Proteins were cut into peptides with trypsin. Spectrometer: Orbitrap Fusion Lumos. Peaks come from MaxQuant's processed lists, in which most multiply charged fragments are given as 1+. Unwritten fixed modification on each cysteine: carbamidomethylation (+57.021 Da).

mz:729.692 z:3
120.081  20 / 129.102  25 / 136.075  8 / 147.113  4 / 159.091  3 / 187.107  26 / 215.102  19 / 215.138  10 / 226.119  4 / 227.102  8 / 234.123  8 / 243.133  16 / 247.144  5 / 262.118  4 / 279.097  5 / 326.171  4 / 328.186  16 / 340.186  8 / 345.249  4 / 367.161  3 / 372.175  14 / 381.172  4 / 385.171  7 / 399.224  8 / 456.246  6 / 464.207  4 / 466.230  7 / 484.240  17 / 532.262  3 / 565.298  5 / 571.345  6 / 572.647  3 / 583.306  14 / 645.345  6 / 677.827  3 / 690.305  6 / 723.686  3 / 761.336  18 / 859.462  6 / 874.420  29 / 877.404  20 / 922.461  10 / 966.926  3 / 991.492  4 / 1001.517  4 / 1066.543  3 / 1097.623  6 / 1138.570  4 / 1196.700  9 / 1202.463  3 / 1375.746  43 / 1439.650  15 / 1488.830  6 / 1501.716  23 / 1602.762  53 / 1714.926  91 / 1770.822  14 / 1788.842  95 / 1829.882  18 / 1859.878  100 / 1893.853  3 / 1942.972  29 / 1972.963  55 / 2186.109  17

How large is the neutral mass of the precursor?
M = (m/z − 1.00728) × 3 = 2186.054 Da.

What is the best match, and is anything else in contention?
DVLAWTFSEHQLDLYHGR (confidence 99%)

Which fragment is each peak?
F immonium: 120.081
Y immonium: 136.075
W immonium: 159.091
a2: 187.107
b2: 215.102
b3: 328.186
y6-NH3²⁺: 372.175
b4: 399.224
y4: 532.262
y5: 645.345
y11²⁺: 677.827
parent-H2O³⁺: 723.686
y8: 1001.517
y9: 1138.570
y12: 1501.716
y13: 1602.762
y14-H2O: 1770.822
y14: 1788.842
y15: 1859.878
y16: 1972.963

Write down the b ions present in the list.
b2, b3 and b4.